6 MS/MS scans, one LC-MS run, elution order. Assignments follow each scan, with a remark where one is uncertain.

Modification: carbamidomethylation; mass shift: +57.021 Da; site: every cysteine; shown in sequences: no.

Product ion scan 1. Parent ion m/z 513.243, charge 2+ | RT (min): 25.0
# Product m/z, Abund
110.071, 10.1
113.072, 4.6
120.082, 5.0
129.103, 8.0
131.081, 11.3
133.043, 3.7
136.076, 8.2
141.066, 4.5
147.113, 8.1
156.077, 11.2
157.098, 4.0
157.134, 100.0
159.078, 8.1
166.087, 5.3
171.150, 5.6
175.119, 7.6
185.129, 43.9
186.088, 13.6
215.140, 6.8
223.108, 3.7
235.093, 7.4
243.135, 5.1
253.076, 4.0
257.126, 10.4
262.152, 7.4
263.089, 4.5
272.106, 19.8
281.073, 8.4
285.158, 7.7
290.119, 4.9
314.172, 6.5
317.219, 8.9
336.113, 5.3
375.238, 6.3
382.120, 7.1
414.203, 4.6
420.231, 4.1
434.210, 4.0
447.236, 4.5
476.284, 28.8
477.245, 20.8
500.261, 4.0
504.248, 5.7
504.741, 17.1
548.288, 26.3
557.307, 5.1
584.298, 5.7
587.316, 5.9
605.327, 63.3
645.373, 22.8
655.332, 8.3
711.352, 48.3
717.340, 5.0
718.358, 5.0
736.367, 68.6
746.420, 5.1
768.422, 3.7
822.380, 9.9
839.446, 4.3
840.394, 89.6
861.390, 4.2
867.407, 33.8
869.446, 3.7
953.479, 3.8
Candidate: GTMMETLSR
Chance of being right: 0.99
Could also be: none
Formula: C40H72N12O15S2
What each peak is:
  131.081 a2
  141.066 b2-H2O
  159.078 b2
  175.119 y1
  262.152 y2
  272.106 b3-H2O
  290.119 b3
  375.238 y3
  434.210 y7^2
  476.284 y4
  587.316 y5-H2O
  605.327 y5
  718.358 y6-H2O
  736.367 y6
  867.407 y7
Likely interfering peptide: ALEYACGIK, charge 2, m/z 512.76; its peaks: y1 147.113, b2 185.129, b3 314.172, y3 317.219, y5 548.288, y6 711.352, y7 840.394, y8 953.479

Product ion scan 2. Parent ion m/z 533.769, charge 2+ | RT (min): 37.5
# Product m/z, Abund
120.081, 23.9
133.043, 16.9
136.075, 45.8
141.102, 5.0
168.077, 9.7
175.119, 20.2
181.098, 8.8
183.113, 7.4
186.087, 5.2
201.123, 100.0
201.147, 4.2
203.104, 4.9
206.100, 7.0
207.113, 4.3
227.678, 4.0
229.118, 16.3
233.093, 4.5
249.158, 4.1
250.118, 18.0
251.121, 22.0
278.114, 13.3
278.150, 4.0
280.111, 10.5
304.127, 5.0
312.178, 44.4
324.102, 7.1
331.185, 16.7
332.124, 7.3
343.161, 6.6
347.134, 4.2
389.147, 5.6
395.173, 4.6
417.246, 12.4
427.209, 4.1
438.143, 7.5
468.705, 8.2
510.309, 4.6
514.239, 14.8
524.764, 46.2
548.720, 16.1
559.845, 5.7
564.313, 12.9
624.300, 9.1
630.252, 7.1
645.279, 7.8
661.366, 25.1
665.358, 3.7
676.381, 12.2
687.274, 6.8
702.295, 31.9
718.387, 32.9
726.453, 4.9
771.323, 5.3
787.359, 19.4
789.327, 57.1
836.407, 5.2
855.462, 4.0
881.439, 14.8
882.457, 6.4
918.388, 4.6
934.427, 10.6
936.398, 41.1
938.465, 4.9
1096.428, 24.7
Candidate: QGYGPFLER
Chance of being right: 0.99
Could also be: none
Formula: C49H71N13O14; Source protein: Unconventional myosin-Ia (MYO1A, Q9UBC5); Organism: Homo sapiens
What each peak is:
  120.081 F immonium
  136.075 Y immonium
  168.077 b2-H2O
  175.119 y1
  186.087 b2
  278.114 internal GYG
  331.185 y5^2
  332.124 b3-NH3
  389.147 b4-NH3
  417.246 y3
  524.764 precursor-H2O^2
  564.313 y4
  661.366 y5
  718.387 y6
  881.439 y7
  938.465 y8

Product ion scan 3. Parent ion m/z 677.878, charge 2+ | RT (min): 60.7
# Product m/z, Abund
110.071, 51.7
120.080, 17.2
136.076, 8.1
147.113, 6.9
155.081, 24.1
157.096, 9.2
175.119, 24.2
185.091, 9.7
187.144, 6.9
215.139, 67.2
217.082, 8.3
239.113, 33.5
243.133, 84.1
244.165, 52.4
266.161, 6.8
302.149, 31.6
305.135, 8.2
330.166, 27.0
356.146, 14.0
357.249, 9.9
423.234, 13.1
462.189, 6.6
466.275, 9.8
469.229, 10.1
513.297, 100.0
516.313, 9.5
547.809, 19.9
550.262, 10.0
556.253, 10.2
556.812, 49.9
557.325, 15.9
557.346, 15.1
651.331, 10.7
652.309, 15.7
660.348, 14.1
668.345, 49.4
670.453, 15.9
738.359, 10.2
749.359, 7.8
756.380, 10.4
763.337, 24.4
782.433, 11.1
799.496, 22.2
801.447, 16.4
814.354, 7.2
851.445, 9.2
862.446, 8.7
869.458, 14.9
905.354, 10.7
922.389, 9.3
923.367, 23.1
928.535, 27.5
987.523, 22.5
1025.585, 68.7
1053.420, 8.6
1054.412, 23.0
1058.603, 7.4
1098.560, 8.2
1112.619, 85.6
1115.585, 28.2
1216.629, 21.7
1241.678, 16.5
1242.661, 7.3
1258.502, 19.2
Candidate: IESPEEISLLPK
Chance of being right: 0.99
Could also be: none
Formula: C61H103N13O21; Source protein: 5-formyltetrahydrofolate cyclo-ligase (MTHFS, P49914); Organism: Homo sapiens
What each peak is:
  147.113 y1
  157.096 internal SP-CO
  185.091 internal SP
  215.139 a2
  217.082 internal ES
  243.133 b2
  244.165 y2
  330.166 b3
  356.146 internal PEE
  357.249 y3
  469.229 internal PEEI
  513.297 y9^2
  547.809 y10-H2O^2
  556.812 y10^2
  670.453 y6
  799.496 y7
  928.535 y8
  1025.585 y9
  1112.619 y10
Likely interfering peptide: HTQWGLDLLDR, charge 2, m/z 677.35; its peaks: y1 175.119, b2 239.113, y4 516.313, y7 801.447, y8 987.523, y9 1115.585, y10 1216.629

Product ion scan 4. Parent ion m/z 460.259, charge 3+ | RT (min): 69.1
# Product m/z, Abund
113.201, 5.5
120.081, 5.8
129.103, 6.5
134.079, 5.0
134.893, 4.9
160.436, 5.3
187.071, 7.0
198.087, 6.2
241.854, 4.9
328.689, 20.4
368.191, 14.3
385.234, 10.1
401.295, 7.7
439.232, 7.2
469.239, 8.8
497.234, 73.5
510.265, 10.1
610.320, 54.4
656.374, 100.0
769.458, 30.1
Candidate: SRLEGILRFCK
Chance of being right: 0.60
Could also be: none
What each peak is:
  120.081 F immonium
  129.103 y1-H2O
  187.071 internal EG
  328.689 b6^2
  385.234 b7^2
  469.239 b4-NH3
  610.320 y4
  656.374 b6
  769.458 b7

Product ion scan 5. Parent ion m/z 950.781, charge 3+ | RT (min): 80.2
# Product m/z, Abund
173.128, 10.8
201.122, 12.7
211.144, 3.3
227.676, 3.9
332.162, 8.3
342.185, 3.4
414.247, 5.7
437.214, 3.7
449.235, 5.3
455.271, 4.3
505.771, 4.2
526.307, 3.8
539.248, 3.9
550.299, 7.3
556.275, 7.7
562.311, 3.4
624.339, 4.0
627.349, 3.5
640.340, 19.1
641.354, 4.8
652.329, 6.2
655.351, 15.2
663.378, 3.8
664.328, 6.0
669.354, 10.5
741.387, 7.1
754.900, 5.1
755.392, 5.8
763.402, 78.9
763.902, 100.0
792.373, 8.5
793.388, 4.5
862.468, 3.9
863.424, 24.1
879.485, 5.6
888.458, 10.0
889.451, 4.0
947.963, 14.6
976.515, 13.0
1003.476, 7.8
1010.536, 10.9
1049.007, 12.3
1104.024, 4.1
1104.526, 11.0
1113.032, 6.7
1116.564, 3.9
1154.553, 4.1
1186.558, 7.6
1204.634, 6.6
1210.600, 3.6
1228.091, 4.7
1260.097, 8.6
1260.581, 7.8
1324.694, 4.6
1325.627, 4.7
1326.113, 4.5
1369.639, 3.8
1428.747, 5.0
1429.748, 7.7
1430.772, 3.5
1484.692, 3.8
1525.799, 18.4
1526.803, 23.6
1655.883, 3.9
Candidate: SLMFM[+15.9949]QW[+15.9949]GQLLDHDLDFTPEPAAR
Chance of being right: 0.85
Could also be: SLMFM[+15.9949]QWGQLLDH[+15.9949]DLDFTPEPAAR, 0.15
Formula: C127H188N32O39S2; Source protein: Myeloperoxidase (MPO, P05164); Organism: Homo sapiens
What each peak is, assuming the first:
  173.128 a2
  201.122 b2
  332.162 b3
  414.247 y4
  640.340 y6
  741.387 y7
  888.458 y8
  947.963 y17^2
  1003.476 y9
  1049.007 y18^2
  1104.024 y19-H2O^2
  1104.526 y19-NH3^2
  1113.032 y19^2
  1116.564 y10
  1154.553 y20-CH4SO^2
  1186.558 y20^2
  1228.091 y21-CH4SO^2
  1260.097 y21^2
  1325.627 y22^2
Likely interfering peptide: IQENALPLMLAEPPQNLIAQSQSGTGK, charge 3, m/z 950.17; its peaks: y5 449.235, b5 556.275, y7 664.328, b6 669.354, y9 863.424, b9 1010.536, y14 1428.747, y15 1525.799

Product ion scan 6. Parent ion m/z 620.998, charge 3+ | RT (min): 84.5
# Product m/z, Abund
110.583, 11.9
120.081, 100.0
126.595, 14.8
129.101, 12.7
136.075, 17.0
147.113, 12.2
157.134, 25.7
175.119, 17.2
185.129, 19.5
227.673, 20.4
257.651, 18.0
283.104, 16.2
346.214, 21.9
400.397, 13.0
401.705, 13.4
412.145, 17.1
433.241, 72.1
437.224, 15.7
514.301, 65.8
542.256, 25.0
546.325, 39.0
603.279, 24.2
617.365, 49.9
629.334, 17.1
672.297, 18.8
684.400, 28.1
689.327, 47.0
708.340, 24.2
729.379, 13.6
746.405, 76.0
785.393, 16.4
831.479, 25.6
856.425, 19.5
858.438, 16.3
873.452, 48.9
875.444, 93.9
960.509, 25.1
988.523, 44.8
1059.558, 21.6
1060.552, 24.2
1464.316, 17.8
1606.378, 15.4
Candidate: QGNEIFLALEEAISAQK
Chance of being right: 0.99
Could also be: none
Formula: C82H133N21O28; Source protein: Docking protein 2 (DOK2, O60496); Organism: Homo sapiens
What each peak is:
  120.081 F immonium
  129.101 y1-H2O
  147.113 y1
  157.134 internal LA-CO
  185.129 internal LA
  283.104 b3-NH3
  346.214 y3
  412.145 b4-NH3
  433.241 y4
  542.256 b5
  546.325 y5
  617.365 y6
  672.297 b6-NH3
  689.327 b6
  729.379 y7-NH3
  746.405 y7
  785.393 b7-NH3
  856.425 b8-NH3
  873.452 b8
  875.444 y8
  988.523 y9
  1059.558 y10
  1060.552 y10 isotope

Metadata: Taxonomy: Homo sapiens. Sample conditions: material: colon biopsy tissue; clinical group: severe ulcerative colitis; treatment: none (no infliximab history). Digestion protease: trypsin. Fragmentation by HCD; spectra measured on Orbitrap Exploris 480.